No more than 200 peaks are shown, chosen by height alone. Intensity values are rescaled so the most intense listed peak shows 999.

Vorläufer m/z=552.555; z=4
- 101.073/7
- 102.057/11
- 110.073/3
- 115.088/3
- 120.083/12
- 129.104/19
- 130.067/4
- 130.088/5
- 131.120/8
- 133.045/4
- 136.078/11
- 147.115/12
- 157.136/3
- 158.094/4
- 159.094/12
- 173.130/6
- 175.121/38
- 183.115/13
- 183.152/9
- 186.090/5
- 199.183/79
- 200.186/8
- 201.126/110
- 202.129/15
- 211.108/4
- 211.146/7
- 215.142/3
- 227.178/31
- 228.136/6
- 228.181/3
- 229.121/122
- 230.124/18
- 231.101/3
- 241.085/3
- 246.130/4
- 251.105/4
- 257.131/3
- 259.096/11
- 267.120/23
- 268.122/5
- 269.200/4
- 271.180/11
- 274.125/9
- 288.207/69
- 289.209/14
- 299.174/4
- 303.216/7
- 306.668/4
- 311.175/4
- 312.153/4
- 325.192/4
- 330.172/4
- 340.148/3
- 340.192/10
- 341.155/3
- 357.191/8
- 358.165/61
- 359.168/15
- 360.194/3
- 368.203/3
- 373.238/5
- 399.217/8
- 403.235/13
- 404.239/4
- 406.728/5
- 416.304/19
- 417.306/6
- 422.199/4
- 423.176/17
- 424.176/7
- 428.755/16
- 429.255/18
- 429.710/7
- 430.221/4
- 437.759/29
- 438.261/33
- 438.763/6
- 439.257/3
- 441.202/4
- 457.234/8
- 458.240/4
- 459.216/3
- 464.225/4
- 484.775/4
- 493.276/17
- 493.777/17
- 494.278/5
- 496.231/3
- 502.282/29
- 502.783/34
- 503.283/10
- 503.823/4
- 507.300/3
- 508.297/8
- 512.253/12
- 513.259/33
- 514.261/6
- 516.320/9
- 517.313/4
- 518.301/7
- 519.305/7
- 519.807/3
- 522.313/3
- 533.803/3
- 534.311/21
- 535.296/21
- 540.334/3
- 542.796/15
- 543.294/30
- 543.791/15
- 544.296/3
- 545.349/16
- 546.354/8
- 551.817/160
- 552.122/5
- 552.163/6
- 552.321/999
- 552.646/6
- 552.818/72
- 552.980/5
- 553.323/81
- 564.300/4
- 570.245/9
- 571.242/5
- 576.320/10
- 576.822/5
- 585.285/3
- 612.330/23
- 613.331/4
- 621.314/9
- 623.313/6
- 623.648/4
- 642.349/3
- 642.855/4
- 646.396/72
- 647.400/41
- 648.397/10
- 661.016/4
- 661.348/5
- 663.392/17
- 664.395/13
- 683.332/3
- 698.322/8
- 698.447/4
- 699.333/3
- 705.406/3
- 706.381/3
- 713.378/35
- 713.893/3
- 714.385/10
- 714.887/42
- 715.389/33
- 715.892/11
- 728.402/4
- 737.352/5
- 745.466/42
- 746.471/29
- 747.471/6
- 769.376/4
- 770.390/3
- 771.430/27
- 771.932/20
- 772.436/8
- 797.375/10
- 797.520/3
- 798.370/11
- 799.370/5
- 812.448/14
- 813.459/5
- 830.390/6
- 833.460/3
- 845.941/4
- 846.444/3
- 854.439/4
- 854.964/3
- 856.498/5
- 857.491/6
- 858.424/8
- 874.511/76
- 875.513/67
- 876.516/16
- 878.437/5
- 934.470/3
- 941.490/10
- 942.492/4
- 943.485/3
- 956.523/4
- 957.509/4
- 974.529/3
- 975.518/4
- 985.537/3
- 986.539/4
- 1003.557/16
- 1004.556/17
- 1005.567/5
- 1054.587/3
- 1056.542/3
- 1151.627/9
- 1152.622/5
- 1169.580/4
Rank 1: LLLC(cam)QDNKAPLEVTVNSHR - 99%
PTMs: carbamidomethylation on C4 | Theoretical neutral mass: 2206.1528 Da | Explained intensity: 11% | Bonds covered: 11 of 18 | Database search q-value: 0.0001 | Source protein: Ribosome maturation factor RimM (rimM, A0A7Z8CXD4) | Location: 39-57 | Protein's organism: Carnobacterium divergens | Order not shown by the fragments: C4-A9, S17-H18
What each peak is: 101.073 immonium Q; 102.057 immonium E; 110.073 immonium H; 133.045 immonium C(cam); 158.094 y1-NH3; 175.121 y1; 199.183 a2; 200.186 a2 isotope; 227.178 b2; 228.181 b2 isotope; 257.131 y4++; 306.668 y5++; 357.191 y6++; 399.217 y3; 406.728 y7++; 496.231 y4-NH3; 513.259 y4; 514.261 y4 isotope; 576.320 y10++; 576.822 y10++ isotope; 612.330 y5; 613.331 y5 isotope; 623.313 y16+++; 623.648 y16+++ isotope; 661.016 y17+++; 661.348 y17+++ isotope; 713.378 y6; 714.385 y6 isotope; 812.448 y7; 813.459 y7 isotope; 845.941 y15-NH3++; 846.444 y15-NH3++ isotope; 934.470 y16++; 941.490 y8; 942.492 y8 isotope; 1054.587 y9; 1151.627 y10; 1152.622 y10 isotope

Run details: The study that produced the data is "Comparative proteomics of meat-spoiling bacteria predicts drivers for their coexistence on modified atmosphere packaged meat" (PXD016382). Experimental condition: material: bacterial cells; medium: meat simulation medium; time: exponential growth phase. The digesting enzyme was trypsin. Instrument: Q Exactive HF-X; fragmentation: HCD.